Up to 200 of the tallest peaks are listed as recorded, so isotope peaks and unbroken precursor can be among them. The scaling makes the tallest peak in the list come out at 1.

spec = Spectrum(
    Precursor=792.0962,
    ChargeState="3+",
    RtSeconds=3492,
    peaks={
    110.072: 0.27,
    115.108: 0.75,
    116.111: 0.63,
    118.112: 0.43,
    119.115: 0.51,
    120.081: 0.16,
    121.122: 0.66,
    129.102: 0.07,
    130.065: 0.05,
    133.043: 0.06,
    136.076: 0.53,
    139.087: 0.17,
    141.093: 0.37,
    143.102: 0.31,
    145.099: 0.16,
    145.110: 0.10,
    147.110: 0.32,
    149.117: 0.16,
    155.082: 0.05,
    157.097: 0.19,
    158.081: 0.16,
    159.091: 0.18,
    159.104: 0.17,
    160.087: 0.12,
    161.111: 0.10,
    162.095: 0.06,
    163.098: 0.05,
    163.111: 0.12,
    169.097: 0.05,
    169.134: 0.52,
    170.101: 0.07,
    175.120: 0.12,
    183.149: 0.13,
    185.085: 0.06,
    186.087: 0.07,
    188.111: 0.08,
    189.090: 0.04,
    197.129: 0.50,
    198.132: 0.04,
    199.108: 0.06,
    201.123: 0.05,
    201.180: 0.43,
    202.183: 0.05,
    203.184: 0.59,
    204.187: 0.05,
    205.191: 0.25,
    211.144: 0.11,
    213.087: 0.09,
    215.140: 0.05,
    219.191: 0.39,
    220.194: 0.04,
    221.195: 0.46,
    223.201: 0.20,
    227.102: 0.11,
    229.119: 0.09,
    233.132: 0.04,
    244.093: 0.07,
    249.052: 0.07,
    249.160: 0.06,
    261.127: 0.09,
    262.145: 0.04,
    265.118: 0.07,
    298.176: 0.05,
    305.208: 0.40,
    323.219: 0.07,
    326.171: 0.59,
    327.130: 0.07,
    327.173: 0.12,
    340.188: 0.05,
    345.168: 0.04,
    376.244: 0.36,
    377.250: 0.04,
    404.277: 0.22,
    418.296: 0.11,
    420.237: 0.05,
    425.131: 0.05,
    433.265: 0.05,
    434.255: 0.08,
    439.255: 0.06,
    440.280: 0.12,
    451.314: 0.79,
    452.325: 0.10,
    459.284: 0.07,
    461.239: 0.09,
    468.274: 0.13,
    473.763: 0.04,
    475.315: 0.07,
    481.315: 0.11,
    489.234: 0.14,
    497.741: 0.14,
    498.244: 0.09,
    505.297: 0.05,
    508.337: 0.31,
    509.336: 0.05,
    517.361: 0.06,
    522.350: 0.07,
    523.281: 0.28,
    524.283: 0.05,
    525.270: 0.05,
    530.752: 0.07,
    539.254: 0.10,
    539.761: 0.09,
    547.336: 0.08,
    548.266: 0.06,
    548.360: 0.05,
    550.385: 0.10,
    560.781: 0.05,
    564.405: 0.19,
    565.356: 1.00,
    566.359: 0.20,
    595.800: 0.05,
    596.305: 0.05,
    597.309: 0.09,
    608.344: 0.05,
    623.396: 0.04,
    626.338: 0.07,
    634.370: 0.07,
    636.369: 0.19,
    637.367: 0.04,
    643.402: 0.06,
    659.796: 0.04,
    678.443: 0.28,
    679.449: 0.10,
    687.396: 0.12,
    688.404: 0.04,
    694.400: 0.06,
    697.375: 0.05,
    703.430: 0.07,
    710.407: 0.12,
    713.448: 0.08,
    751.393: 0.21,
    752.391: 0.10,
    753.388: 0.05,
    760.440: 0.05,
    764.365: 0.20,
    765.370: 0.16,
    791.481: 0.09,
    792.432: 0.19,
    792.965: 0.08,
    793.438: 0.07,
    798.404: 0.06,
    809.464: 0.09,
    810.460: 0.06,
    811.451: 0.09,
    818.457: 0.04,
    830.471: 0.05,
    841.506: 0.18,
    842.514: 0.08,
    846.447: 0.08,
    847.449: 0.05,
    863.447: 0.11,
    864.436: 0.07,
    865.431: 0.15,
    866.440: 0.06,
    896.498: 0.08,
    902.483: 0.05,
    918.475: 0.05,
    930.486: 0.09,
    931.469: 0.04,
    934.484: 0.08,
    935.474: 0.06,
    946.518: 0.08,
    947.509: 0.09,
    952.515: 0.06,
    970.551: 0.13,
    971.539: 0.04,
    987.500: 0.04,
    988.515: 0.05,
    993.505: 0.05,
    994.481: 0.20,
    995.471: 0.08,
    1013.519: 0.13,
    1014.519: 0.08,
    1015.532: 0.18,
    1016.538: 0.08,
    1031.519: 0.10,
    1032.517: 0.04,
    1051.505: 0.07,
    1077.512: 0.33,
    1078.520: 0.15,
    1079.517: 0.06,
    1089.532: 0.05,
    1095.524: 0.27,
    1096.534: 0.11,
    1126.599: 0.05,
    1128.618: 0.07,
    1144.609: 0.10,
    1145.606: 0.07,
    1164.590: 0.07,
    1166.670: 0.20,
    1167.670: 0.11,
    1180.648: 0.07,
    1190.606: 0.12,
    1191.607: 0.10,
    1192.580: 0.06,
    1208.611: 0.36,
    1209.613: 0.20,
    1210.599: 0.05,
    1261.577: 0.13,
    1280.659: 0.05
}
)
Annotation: [(451.314, "y1 +K[iTRAQ8plex]"), (508.337, "y2 +G"), (565.356, "y3 +G"), (678.443, "y4 +L"), (841.506, "y5 +Y"), (970.551, "y6 +E"), (1166.670, "y8 +PV"), (376.244, "b1 +[iTRAQ8plex]-A"), (523.281, "b2 +M[Oxidation]"), (636.369, "b3 +I"), (751.393, "b4 +D"), (865.431, "b5 +N"), (994.481, "b6 +E"), (1095.524, "b7 +T"), (1208.611, "b8 +L"), (459.284, "b2-CH4SO"), (687.396, "b4-CH4SO"), (930.486, "b6-CH4SO"), (1077.512, "b7-H2O"), (1144.609, "b8-CH4SO"), (1190.606, "b8-H2O"), (326.171, "PVE internal"), (439.255, "LPVE internal"), (489.234, "PVEY internal"), (136.076, "immonium Y"), (115.108, "tag reporter"), (116.111, "tag reporter"), (118.112, "tag reporter"), (119.115, "tag reporter"), (121.122, "tag reporter"), (327.173, "PVE internal 13C"), (377.250, "b1 13C"), (509.336, "y2 13C"), (524.283, "b2 13C"), (566.359, "y3 13C"), (637.367, "b3 13C"), (679.449, "y4 13C"), (688.404, "b4-CH4SO 13C"), (752.391, "b4 13C"), (753.388, "b4 13C2"), (842.514, "y5 13C"), (866.440, "b5 13C"), (1078.520, "b7-H2O 13C"), (1079.517, "b7-H2O 13C2"), (1096.534, "b7 13C"), (1145.606, "b8-CH4SO 13C"), (1167.670, "y8 13C"), (1191.607, "b8-H2O 13C"), (1209.613, "b8 13C")]
Rank 1: [iTRAQ8plex]-AM[Oxidation]IDNETLPVEYLGGK[iTRAQ8plex] 99%
Mods: an iTRAQ 8-plex tag on the N-terminus, oxidation on M2 and an iTRAQ 8-plex tag on K16
Molecular formula: C91[13C]14H172N24[15N]2O33S
Bonds covered: 14 of 15
Measured neutral mass: 2373.267 Da
Residues the ladder does not order: P9-V10

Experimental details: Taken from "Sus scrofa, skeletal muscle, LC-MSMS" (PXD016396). The sample analysed here came from Sus scrofa domesticus. Recorded for this sample: run type: fraction series; strain: Duroc x Landrace x Large White crossbred; material: longissimus dorsi skeletal muscle; multiplexed diets: control (1.31% lysine), lysine deficiency (0.83% lysine), lysine rescue, pooled reference; fraction: 12. Cleaved with trypsin. Instrument = Orbitrap Fusion; fragmentation = HCD.